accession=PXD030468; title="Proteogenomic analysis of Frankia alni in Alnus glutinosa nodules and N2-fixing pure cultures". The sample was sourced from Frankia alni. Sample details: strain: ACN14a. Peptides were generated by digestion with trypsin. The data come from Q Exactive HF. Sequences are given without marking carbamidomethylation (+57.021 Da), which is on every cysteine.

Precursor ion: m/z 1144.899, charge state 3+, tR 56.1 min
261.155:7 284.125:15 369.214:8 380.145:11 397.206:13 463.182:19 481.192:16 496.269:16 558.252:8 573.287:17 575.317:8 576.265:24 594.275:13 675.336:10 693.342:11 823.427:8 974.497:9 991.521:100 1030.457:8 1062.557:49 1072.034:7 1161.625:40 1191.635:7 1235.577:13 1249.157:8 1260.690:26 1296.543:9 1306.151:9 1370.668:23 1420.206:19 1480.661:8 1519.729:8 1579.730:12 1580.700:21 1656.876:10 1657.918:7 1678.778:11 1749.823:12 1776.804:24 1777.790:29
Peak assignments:
y2	261.16
y5	575.32
y7	823.43
y9	991.52
y9(2+)	496.27
y10	1062.56
y11	1161.63
y12	1260.69
y16	1656.88
y24(2+)	1306.15
y25(2+)	1370.67
y26(2+)	1420.21
b3	380.15
b4	481.19
b5	594.28
b6	693.34
b15	1776.80
b18(2+)	1030.46
y9-17	974.50
b4-18	463.18
b5-18	576.27
b6-18	675.34
int PDA	284.13
int PDAI	397.21
Proposed sequence: SEYTLVEDDNEERPVPDAIVVAPATFNTVNK
Estimated confidence: 99%
Formula: C150H234N38O54; Bonds covered: 14 of 30; Protein: Flavoprotein domain-containing protein (FRAAL5517, Q0REG0); Residues: 63-93; Order not fixed by the main ion series: S1-Y3, D8-V15, P16-A18, P23-A24, T25-F26, N27-V29, N30-K31